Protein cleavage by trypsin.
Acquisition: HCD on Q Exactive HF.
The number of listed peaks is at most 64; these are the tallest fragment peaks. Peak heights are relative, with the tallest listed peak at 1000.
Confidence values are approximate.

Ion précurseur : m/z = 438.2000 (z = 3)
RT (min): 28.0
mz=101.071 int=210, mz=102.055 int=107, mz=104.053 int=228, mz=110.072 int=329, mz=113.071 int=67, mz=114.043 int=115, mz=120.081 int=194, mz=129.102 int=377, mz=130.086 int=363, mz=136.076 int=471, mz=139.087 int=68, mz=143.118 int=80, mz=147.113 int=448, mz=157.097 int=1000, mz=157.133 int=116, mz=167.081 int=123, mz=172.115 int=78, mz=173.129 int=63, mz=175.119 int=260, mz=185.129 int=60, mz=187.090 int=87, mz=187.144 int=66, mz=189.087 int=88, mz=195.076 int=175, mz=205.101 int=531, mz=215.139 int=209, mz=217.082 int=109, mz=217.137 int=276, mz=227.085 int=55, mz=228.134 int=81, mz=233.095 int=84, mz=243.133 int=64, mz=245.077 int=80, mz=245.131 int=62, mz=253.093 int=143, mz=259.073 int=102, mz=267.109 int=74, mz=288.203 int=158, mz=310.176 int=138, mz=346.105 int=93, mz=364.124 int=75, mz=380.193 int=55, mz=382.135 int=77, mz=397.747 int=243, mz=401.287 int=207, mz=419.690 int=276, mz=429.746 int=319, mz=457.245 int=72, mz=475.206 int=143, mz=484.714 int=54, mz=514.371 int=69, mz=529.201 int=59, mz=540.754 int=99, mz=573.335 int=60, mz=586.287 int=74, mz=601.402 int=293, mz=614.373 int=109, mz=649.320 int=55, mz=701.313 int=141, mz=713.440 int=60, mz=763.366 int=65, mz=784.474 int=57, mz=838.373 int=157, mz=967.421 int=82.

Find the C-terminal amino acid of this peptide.
Lysine, K.

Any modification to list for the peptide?
The answer is no.

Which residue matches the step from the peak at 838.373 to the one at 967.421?
That is a gap of 129.048, so it matches glutamate (E) (residue mass 129.043).

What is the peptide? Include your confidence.
TMLEHDEFYK
Certainty: confident

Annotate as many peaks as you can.
mz,ion
102.06,E immonium
104.05,M immonium
110.07,H immonium
120.08,F immonium
129.10,y1-H2O
130.09,y1-NH3
136.08,Y immonium
147.11,y1
205.10,a2
233.10,b2
310.18,y2
364.12,internal-EHD-H2O
380.19,internal-LEH
382.14,internal-EHD
419.69,y6^2
457.25,y3
475.21,y7-H2O^2
529.20,internal-HDEF
540.75,y8^2
586.29,y4
701.31,y5
838.37,y6
967.42,y7

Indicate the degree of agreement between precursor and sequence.
m/z calculated: 438.2008. Resulting error: -1.8 ppm.